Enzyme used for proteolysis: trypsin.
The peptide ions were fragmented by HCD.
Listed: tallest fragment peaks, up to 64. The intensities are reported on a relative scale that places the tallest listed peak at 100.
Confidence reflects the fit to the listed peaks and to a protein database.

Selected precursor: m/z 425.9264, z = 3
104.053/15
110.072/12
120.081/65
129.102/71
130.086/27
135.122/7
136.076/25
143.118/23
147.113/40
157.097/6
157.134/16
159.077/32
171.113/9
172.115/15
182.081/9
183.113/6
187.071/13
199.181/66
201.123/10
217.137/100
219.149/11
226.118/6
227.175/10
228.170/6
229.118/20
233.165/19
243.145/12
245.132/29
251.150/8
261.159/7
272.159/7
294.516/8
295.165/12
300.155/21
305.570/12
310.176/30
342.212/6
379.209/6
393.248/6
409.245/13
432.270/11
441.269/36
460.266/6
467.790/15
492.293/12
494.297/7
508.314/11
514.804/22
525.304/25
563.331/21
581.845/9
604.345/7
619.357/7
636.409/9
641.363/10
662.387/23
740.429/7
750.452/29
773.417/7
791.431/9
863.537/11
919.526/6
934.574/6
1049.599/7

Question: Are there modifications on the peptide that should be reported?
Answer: No, none to report.

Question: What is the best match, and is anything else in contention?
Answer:
1. IIDAINKVVYK (prob. 99%)

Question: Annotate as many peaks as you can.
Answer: {"147.11": "y_1", "310.18": "y_2", "409.25": "y_3", "508.31": "y_4", "636.41": "y_5", "750.45": "y_6", "863.54": "y_7", "432.27": "y_7 2+", "934.57": "y_8", "467.79": "y_8 2+", "1049.60": "y_9", "525.30": "y_9 2+", "581.85": "y_10 2+", "227.18": "b_2", "129.10": "y_1-H2O", "130.09": "y_1-NH3", "199.18": "a_2", "300.16": "int. IDA", "342.21": "int. NKV", "136.08": "Imm-Y"}

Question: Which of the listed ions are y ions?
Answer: y1, y2, y3, y4, y5, y6, y7, y8, y9 and y10.

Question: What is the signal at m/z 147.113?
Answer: The ion observed at m/z 147.113 is y_1. It represents the last residue (K), charge 1+.

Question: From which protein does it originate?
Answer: Collagen alpha-3(VI) chain (Col6a3, E9PWQ3), residues 1699 to 1709.

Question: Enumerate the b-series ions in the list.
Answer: b2.